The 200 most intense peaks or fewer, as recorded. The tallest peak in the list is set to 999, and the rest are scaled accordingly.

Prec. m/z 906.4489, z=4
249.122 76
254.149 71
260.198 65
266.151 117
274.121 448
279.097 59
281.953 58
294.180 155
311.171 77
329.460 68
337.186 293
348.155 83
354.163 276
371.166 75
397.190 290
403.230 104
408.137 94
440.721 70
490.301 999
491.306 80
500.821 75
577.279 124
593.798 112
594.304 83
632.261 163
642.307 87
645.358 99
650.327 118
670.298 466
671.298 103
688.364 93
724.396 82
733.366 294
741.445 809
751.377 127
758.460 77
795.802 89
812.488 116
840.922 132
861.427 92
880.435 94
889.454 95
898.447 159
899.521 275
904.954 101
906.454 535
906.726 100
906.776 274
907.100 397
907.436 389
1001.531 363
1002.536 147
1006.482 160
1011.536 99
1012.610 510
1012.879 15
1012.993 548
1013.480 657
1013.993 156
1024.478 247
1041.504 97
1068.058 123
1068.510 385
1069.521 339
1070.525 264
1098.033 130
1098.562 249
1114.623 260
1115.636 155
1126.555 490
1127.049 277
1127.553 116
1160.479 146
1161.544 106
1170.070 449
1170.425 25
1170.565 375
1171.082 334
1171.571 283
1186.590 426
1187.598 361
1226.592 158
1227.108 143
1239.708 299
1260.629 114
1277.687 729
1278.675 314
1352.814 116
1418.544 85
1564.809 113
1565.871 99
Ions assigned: 403.230 y3 +IDR; 645.358 y5 +NK; 758.460 y6 +I; 1001.531 y8 +NE; 1114.623 y9 +L; 1277.687 y10 +Y; 1564.809 y13 +SSI; 1012.993 y17^2; 1098.033 y19^2 +GI; 1126.555 y20^2 +G; 751.377 y20^3; 1170.070 y21^2 +S; 1226.592 y22^2 +L; 274.121 b2 +C[Carbamidomethyl]L; 670.298 b6; 1024.478 b10; 1161.544 y21-NH3^2; 1006.482 b10-H2O; 642.307 a6; 254.149 int PGV; 266.151 int PPA; 397.190 int PPAM; 671.298 b6 iso1; 1002.536 y8 iso1; 1115.636 y9 iso1; 1127.049 y20^2 iso1; 1127.553 y20^2 iso2; 1170.565 y21^2 iso1
Leading candidate: C[Carbamidomethyl]LPPAMPGVTFLSGGISEEDSSIYLNEINKIDR (prob. 90%)
PTMs: carbamidomethylation on C1
Error: -0.8 ppm
Bond coverage: 15 of 32
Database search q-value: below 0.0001

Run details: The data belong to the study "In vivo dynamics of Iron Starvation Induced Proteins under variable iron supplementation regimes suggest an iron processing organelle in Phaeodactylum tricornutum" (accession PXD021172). Origin (species): Phaeodactylum tricornutum. Protease used: trypsin. Measurements were performed with Q Exactive Plus as the instrument.